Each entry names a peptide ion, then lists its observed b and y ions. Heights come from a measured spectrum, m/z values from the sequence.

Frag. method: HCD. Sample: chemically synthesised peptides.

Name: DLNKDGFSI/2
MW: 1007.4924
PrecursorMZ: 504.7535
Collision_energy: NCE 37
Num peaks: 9
132.102 100 y1
219.134 81 y2
229.118 36 b2
471.256 9 b4
586.283 9 b5
643.305 12 b6
666.346 17 y6
780.389 35 y7
790.373 9 b7

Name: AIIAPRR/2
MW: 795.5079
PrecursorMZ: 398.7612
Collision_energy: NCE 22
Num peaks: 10
175.119 43 y1
185.128 66 b2
250.159 12 y4²⁺
298.213 16 b3
306.701 100 y5²⁺
363.243 12 y6²⁺
428.273 47 y3
499.310 44 y4
612.394 62 y5
622.404 29 b6

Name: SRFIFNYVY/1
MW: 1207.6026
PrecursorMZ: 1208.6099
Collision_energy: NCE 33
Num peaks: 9
244.140 47 b2
281.150 8 y2
391.209 29 b3
444.213 8 y3
504.293 27 b4
651.361 24 b5
765.404 59 b6
928.468 78 b7
1027.536 100 b8

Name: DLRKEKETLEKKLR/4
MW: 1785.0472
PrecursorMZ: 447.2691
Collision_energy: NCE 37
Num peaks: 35
175.119 44 y1
208.653 5 y3²⁺
229.118 3 b2
257.161 1 b4²⁺
272.700 20 y4²⁺
288.203 71 y2
321.682 5 b5²⁺
337.221 3 y5²⁺
382.240 4 y9³⁺
385.219 9 b3
385.730 10 b6²⁺
393.763 8 y6²⁺
416.298 100 y3
425.254 1 y10³⁺
444.287 13 y7²⁺
450.251 6 b7²⁺
500.775 13 b8²⁺
508.809 12 y8²⁺
513.314 11 b4
519.986 5 y12³⁺
544.393 38 y4
557.317 15 b9²⁺
557.681 3 y13³⁺
572.856 6 y9²⁺
621.838 8 b10²⁺
637.377 2 y10²⁺
642.357 13 b5
673.436 25 y5
685.886 2 b11²⁺
770.452 5 b6
786.520 8 y6
887.567 5 y7
899.495 3 b7
1000.542 1 b8
1016.610 2 y8

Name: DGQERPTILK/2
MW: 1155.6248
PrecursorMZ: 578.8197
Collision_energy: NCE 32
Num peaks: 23
147.113 66 y1
173.056 4 b2
260.197 46 y2
301.114 5 b3
342.159 1 b6²⁺
364.245 1 y6²⁺
373.281 4 y3
392.683 9 b7²⁺
430.157 3 b4
449.225 8 b8²⁺
474.329 1 y4
492.795 4 y8²⁺
505.767 2 b9²⁺
521.306 65 y9²⁺
571.381 9 y5
586.258 13 b5
683.311 2 b6
727.482 7 y6
784.358 35 b7
856.525 9 y7
897.442 100 b8
984.584 1 y8
1010.527 63 b9

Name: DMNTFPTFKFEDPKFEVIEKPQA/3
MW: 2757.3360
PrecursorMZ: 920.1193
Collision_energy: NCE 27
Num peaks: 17
247.075 10 b2
315.166 57 y3
361.118 11 b3
443.261 11 y4
462.165 24 b4
572.304 10 y5
643.361 100 y11²⁺
685.388 14 y6
784.456 7 y7
838.930 6 y14²⁺
913.499 11 y8
1060.567 16 y9
1075.562 64 y18²⁺
1149.096 15 y19²⁺
1199.620 6 y20²⁺
1285.715 9 y11
1473.635 13 b12